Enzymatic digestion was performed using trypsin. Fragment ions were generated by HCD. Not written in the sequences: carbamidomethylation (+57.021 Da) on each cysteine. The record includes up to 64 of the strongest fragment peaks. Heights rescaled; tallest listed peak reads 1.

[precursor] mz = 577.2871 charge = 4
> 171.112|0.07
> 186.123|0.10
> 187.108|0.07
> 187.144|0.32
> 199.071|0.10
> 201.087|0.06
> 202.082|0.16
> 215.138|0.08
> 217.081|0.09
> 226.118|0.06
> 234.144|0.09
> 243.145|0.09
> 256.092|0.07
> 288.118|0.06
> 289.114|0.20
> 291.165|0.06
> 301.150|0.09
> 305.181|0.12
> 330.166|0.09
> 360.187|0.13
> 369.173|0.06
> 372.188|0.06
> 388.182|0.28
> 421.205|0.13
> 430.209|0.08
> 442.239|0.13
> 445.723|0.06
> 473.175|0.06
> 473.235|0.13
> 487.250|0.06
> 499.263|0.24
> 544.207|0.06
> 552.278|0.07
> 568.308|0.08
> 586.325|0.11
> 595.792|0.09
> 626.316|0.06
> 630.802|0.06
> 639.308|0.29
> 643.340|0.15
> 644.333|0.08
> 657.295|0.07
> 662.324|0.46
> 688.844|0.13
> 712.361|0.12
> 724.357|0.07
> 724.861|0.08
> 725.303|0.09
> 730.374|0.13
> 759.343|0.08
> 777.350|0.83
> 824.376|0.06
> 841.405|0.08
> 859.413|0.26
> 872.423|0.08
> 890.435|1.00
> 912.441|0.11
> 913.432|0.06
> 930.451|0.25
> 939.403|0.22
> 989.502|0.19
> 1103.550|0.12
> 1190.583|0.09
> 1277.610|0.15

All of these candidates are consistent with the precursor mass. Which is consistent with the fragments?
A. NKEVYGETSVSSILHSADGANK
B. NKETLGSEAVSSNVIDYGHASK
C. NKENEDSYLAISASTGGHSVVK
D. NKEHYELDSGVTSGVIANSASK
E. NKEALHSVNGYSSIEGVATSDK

B = NKETLGSEAVSSNVIDYGHASK. The matched b and y ions number 3 for A, 26 for B, 4 for C, 5 for D and 2 for E.

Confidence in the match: near certain, 99%
Ion assignments: int. LG = 171.112, int. VS = 187.108, int. TL-CO = 187.144, int. SE-H2O = 199.071, int. EA = 201.087, int. SN = 202.082, int. TL = 215.138, int. SE = 217.081, b2-NH3 = 226.118, y2 = 234.144, b2 = 243.145, int. SEA = 288.118, int. SSN = 289.114, int. SNV = 301.150, y3 = 305.181, b3 = 372.188, int. VSSN = 388.182, b8-H2O(2+) = 421.205, b8(2+) = 430.209, y4 = 442.239, y8(2+) = 445.723, int. DYGH = 473.175, b4 = 473.235, y5 = 499.263, y10(2+) = 552.278, b5-H2O = 568.308, b5 = 586.325, y11(2+) = 595.792, b6-NH3 = 626.316, y12-NH3(2+) = 630.802, y12(2+) = 639.308, b6 = 643.340, y6 = 662.324, y13(2+) = 688.844, b7-H2O = 712.361, y14(2+) = 724.357, y14(2+)+i = 724.861, b7 = 730.374, y7-H2O = 759.343, y7 = 777.350, b8-H2O = 841.405, b8 = 859.413, y8-H2O = 872.423, y8 = 890.435, b9-H2O = 912.441, b9-NH3 = 913.432, b9 = 930.451, y9 = 989.502, y10 = 1103.550, y11 = 1190.583, y12 = 1277.610